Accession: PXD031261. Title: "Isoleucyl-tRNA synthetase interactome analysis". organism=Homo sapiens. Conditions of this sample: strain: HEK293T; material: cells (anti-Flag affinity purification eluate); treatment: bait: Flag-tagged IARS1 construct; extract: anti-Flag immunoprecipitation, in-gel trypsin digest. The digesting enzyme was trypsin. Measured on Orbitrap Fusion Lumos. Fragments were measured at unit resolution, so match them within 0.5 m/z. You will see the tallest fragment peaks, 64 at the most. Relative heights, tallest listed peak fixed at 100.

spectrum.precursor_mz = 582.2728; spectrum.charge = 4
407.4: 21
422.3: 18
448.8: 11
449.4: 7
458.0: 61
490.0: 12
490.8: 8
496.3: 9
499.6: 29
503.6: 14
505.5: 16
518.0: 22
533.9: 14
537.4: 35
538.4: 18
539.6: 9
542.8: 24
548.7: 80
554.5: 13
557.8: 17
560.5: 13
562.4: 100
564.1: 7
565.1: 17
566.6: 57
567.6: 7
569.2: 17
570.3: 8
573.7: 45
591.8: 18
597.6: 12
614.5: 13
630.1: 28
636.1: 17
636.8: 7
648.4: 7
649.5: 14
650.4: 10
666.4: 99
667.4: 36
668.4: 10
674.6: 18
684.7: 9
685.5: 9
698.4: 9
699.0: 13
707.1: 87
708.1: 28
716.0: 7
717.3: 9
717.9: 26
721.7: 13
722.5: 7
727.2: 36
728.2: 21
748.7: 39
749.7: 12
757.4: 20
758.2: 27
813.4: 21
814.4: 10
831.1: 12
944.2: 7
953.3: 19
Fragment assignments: y(3) at 422.3 | y(7)^2 at 458.0 | y(4) at 537.4 | b(10)^2 at 565.1 | b(11)^2 at 614.5 | y(5)-H2O at 648.4 | y(11)^2 at 649.5 | y(5) at 666.4 | y(5) M+1 at 667.4 | b(13)^2 at 707.1 | b(14)^2 at 757.4 | y(6) at 813.4 | y(6) M+1 at 814.4 | b(15)^2 at 831.1
Assignment: ASEDLKTHM[Oxidation]VVANTM[Oxidation]EDFQK 0.98
PTMs: oxidation on M9 and oxidation on M15; Elemental formula: C97H156N26O36S2; Matched intensity: 31%; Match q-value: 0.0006; Protein match: Bifunctional glutamate/proline--tRNA ligase (EPRS1, P07814); Protein positions: 1416-1435; Organism: Homo sapiens